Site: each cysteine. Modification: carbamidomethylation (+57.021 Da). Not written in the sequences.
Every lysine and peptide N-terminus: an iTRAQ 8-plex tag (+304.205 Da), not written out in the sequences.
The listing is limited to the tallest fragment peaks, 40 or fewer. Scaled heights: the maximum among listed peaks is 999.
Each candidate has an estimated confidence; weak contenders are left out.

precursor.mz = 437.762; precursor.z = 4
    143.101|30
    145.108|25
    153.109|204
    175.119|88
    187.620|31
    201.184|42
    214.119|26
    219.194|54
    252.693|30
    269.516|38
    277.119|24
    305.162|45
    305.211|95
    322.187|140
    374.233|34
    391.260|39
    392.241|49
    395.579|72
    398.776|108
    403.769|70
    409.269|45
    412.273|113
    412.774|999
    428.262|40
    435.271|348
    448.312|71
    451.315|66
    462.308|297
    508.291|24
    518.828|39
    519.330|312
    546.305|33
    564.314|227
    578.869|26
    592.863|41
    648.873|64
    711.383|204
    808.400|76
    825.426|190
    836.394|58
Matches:
- SKVNFEIFR, 0.99
Modifications: only the fixed ones
Formula: C67[13C]14H130N20[15N]2O20
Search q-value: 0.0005
Taxon: Phaeodactylum tricornutum
Order not shown by the fragments: none
Ions assigned: 175.12 y1, 214.12 internal-VN, 277.12 internal-FE, 305.16 y2-NH3, 305.21 intact tag, 322.19 y2, 392.24 b1, 403.77 b2-H2O^2, 412.77 b2^2, 435.27 y3, 462.31 b3^2, 519.33 b4^2, 546.31 y4-H2O, 564.31 y4, 592.86 b5^2, 648.87 b6-NH3^2, 711.38 y5, 808.40 y6-NH3, 825.43 y6

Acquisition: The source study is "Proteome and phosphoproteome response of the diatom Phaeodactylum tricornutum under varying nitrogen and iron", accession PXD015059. Taxon: Phaeodactylum tricornutum. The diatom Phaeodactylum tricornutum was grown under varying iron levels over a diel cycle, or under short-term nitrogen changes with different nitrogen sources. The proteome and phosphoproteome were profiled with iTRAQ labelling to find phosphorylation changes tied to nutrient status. Trypsin digestion, iTRAQ 8-plex labelling, fractionation, IMAC phosphopeptide enrichment for phospho runs, LC-MS/MS on LTQ Orbitrap Velos or Velos Pro. Sample conditions: material: cells. Peptides were produced with trypsin as the protease. Measurements were performed with LTQ Orbitrap Velos as the instrument.